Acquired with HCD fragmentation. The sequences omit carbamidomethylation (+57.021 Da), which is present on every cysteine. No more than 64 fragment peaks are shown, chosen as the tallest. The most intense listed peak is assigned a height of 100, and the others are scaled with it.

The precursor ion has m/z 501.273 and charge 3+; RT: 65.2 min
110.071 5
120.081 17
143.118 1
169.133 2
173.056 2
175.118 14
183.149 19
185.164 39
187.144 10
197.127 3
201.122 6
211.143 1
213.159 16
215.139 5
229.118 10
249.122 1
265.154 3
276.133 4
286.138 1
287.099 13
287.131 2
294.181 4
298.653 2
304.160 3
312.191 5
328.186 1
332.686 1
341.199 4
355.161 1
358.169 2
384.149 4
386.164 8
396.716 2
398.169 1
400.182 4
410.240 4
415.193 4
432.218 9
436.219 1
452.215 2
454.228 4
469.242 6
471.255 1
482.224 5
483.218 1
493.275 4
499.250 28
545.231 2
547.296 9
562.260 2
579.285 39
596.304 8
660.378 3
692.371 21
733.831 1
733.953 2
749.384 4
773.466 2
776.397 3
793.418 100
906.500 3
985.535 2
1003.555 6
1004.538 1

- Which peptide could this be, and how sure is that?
  VIN[Deamidated]GNPITIFQER
Certainty: almost certain

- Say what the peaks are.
  120.081 -> imm(F), 173.056 -> int(N[Deamidated]G), 175.118 -> y1, 183.149 -> int(PI-CO), 185.164 -> a2, 187.144 -> int(IT-CO), 197.127 -> int(IT-H2O), 201.122 -> int(IN[Deamidated]-CO), 211.143 -> int(PI), 213.159 -> b2, 215.139 -> int(IT), 229.118 -> int(IN[Deamidated]), 276.133 -> int(FQ), 286.138 -> int(IN[Deamidated]G), 287.099 -> int(N[Deamidated]GN), 287.131 -> y2-NH3, 294.181 -> int(PIT-H2O), 304.160 -> y2, 312.191 -> int(PIT), 328.186 -> b3, 384.149 -> int(N[Deamidated]GNP), 400.182 -> int(IN[Deamidated]GN), 415.193 -> y3-NH3, 432.218 -> y3, 471.255 -> a5, 482.224 -> b5-NH3, 493.275 -> y8-H2O++, 499.250 -> b5, 562.260 -> y4-NH3, 579.285 -> y4, 596.304 -> b6, 692.371 -> y5, 776.397 -> y6-NH3, 793.418 -> y6, 906.500 -> y7, 985.535 -> y8-H2O, 1003.555 -> y8